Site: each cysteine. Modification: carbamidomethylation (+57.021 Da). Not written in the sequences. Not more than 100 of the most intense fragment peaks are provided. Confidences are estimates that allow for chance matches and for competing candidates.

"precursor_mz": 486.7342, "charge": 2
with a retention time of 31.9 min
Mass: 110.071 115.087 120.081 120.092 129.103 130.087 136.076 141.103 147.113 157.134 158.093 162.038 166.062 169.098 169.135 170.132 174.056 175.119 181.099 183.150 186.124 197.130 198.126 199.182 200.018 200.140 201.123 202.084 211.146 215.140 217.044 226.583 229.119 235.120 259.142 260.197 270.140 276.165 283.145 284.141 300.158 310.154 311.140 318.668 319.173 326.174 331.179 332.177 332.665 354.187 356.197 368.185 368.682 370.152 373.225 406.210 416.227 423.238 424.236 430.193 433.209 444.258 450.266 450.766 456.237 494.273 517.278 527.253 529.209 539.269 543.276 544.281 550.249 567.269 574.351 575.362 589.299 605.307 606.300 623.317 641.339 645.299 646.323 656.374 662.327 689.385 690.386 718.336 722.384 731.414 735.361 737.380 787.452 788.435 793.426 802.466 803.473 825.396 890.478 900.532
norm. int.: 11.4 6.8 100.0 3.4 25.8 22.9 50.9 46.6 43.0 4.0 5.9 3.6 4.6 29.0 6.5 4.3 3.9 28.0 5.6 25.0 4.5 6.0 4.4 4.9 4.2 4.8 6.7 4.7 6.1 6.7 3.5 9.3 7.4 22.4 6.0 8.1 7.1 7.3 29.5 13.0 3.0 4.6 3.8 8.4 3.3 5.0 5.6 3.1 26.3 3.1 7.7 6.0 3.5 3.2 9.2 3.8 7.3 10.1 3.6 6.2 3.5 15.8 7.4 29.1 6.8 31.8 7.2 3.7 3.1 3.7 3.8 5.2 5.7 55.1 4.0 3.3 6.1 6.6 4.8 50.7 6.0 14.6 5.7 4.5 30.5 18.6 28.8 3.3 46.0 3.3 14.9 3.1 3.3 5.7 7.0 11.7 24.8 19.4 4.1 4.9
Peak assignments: 175.119 (y_1 +R), 276.165 (y_2 +T), 373.225 (y_3 +P), 444.258 (y_4 +A), 662.327 (y_5 +W(+31.99)), 825.396 (y_6 +Y), 311.140 (b_2 +FY), 529.209 (b_3 +W(+31.99)), 158.093 (y_1-17), 259.142 (y_2-17), 356.197 (y_3-17), 645.299 (y_5-17), 283.145 (a_2), 120.081 (immonium F), 136.076 (immonium Y)
Proposed peptide: FYW(+31.99)APTR
Reliability: 90%
Modified residues: dioxidation on W3
Formula: C47H61N11O12
Mass error: +3.8 ppm
Matched intensity: 27%
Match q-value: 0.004
Precursor neutral mass: 971.454 Da

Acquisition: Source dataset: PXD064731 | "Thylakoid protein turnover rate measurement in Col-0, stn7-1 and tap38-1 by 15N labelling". Organism(s): Arabidopsis thaliana. Experimental condition: strain: Col-0; genotype: wild type; treatment: 15N metabolic labelling. The protease used was trypsin. How were the spectra acquired? On Orbitrap Exploris 240, using HCD.